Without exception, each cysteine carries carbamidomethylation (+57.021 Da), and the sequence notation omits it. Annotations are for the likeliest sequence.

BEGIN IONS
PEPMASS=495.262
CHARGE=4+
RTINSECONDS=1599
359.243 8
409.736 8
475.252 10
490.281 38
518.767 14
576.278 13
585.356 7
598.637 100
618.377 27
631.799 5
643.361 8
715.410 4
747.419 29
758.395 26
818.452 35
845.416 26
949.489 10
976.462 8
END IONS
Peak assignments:
* 598.637 = y15+++
* 490.281 = y4+
* 818.452 = y7+
* 747.419 = y6+
* 618.377 = y5+
* 518.767 = y9++
* 576.278 = y10++
* 475.252 = y8++
* 949.489 = y8+
* 409.736 = y7++
* 359.243 = y3+
* 585.356 = b5+
* 631.799 = y11-H2O++
Rank 1: AIMRLLEDSMAEKMLAR (99%)
Molecular formula: C83H148N24O25S3
Monoisotopic mass: 1977.0210 Da
Bond coverage: 10 of 16
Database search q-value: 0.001
Measured neutral mass: 1977.019 Da

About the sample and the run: The sample material stems from Arabidopsis thaliana. The sample: material: rosette leaf, StrepTactin affinity eluate. Protease used: trypsin. Acquired on Q Exactive.